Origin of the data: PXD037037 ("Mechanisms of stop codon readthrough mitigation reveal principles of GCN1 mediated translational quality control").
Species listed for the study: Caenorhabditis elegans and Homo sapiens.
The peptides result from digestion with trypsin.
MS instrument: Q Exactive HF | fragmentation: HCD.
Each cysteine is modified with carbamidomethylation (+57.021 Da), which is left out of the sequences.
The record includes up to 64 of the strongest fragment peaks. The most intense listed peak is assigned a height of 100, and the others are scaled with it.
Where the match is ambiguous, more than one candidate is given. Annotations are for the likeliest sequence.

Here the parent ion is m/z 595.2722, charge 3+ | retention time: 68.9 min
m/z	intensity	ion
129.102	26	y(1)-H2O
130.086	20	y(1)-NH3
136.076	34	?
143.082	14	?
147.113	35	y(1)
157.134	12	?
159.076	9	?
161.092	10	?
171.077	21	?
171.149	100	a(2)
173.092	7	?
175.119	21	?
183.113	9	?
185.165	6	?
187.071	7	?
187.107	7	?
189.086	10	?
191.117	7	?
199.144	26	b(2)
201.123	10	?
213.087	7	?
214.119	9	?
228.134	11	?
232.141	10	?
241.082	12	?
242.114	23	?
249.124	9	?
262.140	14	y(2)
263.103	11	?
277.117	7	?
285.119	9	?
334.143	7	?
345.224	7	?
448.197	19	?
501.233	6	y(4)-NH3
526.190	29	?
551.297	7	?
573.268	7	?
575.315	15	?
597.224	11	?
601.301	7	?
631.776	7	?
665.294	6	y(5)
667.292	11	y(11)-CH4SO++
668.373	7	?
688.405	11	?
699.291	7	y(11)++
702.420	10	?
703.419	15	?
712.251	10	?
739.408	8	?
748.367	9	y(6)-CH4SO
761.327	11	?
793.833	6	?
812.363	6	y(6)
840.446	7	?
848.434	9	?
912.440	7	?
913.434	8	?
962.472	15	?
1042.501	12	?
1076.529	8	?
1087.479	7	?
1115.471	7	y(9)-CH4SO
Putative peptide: VVSTAFDDHFM[+15.9949]QQDK
Confidence: probable, 90%
Elemental formula: C77H114N20O27S | Theoretical neutral mass: 1782.7883 Da | Precursor error: +3.6 ppm | Matched intensity: 33% | Bond coverage: 6 of 14 | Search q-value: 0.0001 | Protein: Dynein heavy chain, cytoplasmic (dhc-1, Q19020) | Protein positions: 3957-3971 | Organism: Caenorhabditis elegans | Residues the ladder does not order: S3-T4, A5-H9, M11-Q13